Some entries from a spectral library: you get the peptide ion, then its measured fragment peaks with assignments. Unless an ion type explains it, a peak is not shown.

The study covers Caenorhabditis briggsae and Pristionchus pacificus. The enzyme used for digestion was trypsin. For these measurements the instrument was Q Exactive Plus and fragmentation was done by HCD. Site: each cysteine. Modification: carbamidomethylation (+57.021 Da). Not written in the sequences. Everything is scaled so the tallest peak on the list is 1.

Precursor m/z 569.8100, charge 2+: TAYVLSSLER
picco 84.045 int. 0.145 imm E-18
picco 86.097 int. 0.928 imm L/I
picco 102.055 int. 0.073 imm E
picco 136.076 int. 0.986 imm Y
picco 145.097 int. 0.502 a2
picco 158.093 int. 0.044 y1-17
picco 173.092 int. 0.486 b2
picco 173.129 int. 0.156 internal LS-28
picco 175.119 int. 0.252 y1
picco 183.112 int. 0.044 internal LS-18
picco 201.123 int. 0.108 internal LS
picco 235.144 int. 0.359 internal YV-28
picco 263.139 int. 0.261 internal YV
picco 304.164 int. 0.039 y2
picco 318.144 int. 0.037 b3-18
picco 336.156 int. 0.491 b3
picco 407.228 int. 0.059 a4
picco 435.225 int. 0.096 b4
picco 504.277 int. 0.159 y4
picco 591.310 int. 0.563 y5
picco 704.394 int. 1.000 y6
picco 803.462 int. 0.505 y7
picco 966.527 int. 0.407 y8
Estimated confidence: secure, 99%

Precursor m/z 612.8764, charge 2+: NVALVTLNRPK
picco 86.097 int. 0.183 imm L/I
picco 87.056 int. 0.026 a1
picco 129.103 int. 0.115 y1-18
picco 130.087 int. 0.034 y1-17
picco 143.118 int. 0.027 internal VA-28
picco 147.113 int. 0.085 y1
picco 157.133 int. 0.033 internal AL-28
picco 171.113 int. 0.025 internal VA
picco 185.129 int. 0.066 internal AL
picco 185.165 int. 0.024 internal LV-28
picco 186.124 int. 1.000 a2
picco 201.124 int. 0.048 internal VT
picco 213.159 int. 0.020 internal LV
picco 214.119 int. 0.876 b2
picco 244.166 int. 0.076 y2
picco 257.161 int. 0.081 a3
picco 267.146 int. 0.031 b3-18
picco 268.131 int. 0.038 b3-17
picco 284.197 int. 0.063 internal VAL
picco 285.156 int. 0.864 b3
picco 370.247 int. 0.028 a4
picco 381.211 int. 0.022 b4-17
picco 398.241 int. 0.349 b4
picco 400.269 int. 0.024 y3
picco 414.258 int. 0.063 y7^2+
picco 469.313 int. 0.025 a5
picco 470.805 int. 0.079 y8^2+
picco 497.314 int. 0.065 b5
picco 506.320 int. 0.374 y9^2+
picco 514.310 int. 0.115 y4
picco 555.857 int. 0.050 y10^2+
picco 603.873 int. 0.023 precursor-18^2+
picco 604.365 int. 0.043 precursor-17^2+
picco 627.397 int. 0.163 y5
picco 728.442 int. 0.640 y6
picco 827.511 int. 0.625 y7
picco 940.595 int. 0.345 y8
picco 981.586 int. 0.050 b9
picco 994.611 int. 0.035 y9-17
picco 1011.632 int. 0.601 y9
Estimated confidence: secure, 99%